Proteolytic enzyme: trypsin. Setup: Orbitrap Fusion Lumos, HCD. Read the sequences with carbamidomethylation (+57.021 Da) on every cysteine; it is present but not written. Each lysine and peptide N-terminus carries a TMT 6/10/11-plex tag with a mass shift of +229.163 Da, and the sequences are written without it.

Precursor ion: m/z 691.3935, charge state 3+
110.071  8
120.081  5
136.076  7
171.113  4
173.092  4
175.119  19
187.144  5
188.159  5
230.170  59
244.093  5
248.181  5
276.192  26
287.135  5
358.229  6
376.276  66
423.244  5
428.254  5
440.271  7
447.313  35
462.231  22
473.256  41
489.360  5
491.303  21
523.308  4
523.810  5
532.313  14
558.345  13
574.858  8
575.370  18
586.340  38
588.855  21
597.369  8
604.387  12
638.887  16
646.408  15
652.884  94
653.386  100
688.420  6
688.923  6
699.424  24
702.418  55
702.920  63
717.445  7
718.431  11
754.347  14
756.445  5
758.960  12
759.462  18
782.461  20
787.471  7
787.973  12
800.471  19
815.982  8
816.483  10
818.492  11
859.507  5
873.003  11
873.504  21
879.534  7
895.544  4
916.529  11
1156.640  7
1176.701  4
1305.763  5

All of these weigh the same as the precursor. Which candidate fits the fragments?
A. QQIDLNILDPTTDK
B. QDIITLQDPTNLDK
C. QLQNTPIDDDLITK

Best fit: B
b and y ions matched to peaks: 3 for A, 11 for B and 2 for C.

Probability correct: 99%
Assignments:
whole tag	230.17
b1	358.23
y1	376.28
b2	473.26
y2	491.30
a3	558.35
b3	586.34
y3	604.39
b4	699.42
y4	718.43
b5-H2O	782.46
b5	800.47
b6-H2O	895.54
y6	916.53
b8	1156.64
Probably co-isolated: EKYPSLQVIGGNVVTAAQAK [z=4] - y2 447.31, y3 575.37, y4 646.41, y5 717.45, y6 818.49, b3 879.53, b6 1176.70